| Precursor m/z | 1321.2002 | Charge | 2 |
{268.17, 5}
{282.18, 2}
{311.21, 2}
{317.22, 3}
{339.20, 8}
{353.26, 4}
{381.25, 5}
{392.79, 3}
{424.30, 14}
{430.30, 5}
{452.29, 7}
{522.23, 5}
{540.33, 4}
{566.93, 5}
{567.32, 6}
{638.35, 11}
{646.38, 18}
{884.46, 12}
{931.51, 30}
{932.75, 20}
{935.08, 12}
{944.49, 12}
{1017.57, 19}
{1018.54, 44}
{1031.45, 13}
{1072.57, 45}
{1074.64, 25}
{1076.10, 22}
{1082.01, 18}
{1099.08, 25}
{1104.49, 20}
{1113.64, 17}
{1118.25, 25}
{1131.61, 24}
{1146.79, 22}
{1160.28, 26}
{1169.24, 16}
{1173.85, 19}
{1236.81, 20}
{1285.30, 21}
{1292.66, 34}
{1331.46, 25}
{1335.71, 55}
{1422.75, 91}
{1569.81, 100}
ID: APLGIGEYTAVFSGFISGIDSELAVK (very high, 99%)
Molecular formula: C122H189N27O38
Theoretical neutral mass: 2640.3687 Da
Error: +6.5 ppm
Cleavages seen: 13 of 25
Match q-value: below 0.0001
Annotation: [(268.17, "internal PLG"), (282.18, "b3"), (311.21, "a4"), (317.22, "y3"), (339.20, "b4"), (381.25, "internal PLGI"), (430.30, "y4"), (452.29, "b5"), (567.32, "internal PLGIGE"), (638.35, "b7"), (646.38, "y6"), (884.46, "b9-18"), (931.51, "y9"), (1018.54, "y10"), (1072.57, "b11"), (1131.61, "y11"), (1335.71, "y13"), (1422.75, "y14"), (1569.81, "y15")]

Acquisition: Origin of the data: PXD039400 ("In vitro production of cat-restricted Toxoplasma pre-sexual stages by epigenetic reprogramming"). Species in the dataset: Homo sapiens and Toxoplasma gondii RH. Sample details: strain: RH AP2XII-1 mAID / AP2XI-2 mAID; material: infected human foreskin fibroblast cells; genotype: AP2XII-1 and AP2XI-2 conditional double knockdown (auxin-inducible degron); treatment: indole-3-acetic acid (AP2 depletion); time: 48 h; medium: DMEM with 10% fetal bovine serum. The peptides come from proteins digested with trypsin. The spectra were recorded on Q Exactive HF.